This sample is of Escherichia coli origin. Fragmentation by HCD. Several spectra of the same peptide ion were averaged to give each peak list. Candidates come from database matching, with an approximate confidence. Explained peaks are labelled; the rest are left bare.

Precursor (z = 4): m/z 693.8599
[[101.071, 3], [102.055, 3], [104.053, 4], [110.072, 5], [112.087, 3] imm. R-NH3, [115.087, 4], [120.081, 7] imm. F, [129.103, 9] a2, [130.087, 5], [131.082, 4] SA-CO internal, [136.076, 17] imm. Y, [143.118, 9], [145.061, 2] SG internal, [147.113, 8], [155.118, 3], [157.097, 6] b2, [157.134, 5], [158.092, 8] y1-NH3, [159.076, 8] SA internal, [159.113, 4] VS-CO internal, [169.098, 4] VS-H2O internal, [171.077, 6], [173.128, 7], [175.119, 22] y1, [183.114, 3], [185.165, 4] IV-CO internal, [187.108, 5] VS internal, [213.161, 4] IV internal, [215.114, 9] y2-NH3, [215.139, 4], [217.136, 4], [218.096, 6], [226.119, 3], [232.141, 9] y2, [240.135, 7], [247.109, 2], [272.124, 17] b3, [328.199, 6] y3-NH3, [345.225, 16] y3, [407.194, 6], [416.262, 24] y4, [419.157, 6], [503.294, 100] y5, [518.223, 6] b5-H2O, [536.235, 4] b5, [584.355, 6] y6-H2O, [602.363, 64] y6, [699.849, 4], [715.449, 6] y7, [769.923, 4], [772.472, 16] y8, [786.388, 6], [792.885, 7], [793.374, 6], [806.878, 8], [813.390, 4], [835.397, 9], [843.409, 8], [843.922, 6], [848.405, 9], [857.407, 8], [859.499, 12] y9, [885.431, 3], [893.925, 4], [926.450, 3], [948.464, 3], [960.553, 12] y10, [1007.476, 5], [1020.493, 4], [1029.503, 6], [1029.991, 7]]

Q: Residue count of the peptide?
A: 28 residues in total.

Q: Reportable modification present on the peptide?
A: Yes - a sodium ion in place of a proton on E16.

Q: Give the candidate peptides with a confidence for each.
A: VGDYTVAIGNPFGLGETVTSGIVSALGR and a sodium ion in place of a proton (+21.982 Da), position not fixed by the fragments (almost certain, 99%)